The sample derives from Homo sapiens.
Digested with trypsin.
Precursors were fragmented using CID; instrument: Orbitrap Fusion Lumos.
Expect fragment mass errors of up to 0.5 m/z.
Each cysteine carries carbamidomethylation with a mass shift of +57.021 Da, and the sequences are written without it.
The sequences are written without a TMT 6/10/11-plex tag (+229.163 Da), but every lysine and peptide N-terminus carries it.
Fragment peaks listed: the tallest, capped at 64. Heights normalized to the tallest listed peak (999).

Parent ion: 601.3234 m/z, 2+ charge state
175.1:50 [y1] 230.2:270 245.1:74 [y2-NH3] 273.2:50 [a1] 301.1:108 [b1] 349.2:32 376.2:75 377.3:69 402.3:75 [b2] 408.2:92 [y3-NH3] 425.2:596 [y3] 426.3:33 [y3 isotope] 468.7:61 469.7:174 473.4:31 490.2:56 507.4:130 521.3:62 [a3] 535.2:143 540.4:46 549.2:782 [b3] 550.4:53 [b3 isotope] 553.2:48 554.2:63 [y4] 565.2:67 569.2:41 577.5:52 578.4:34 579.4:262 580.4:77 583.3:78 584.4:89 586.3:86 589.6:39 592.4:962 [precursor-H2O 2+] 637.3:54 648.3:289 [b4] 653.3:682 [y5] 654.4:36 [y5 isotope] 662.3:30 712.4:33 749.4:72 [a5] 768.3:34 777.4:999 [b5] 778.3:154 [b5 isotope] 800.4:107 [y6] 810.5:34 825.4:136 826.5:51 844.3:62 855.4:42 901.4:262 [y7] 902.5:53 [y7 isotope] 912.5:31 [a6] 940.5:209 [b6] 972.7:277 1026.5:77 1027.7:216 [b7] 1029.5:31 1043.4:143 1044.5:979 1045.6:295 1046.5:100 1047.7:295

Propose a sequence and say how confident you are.
ATFVEYSR, firm, 99%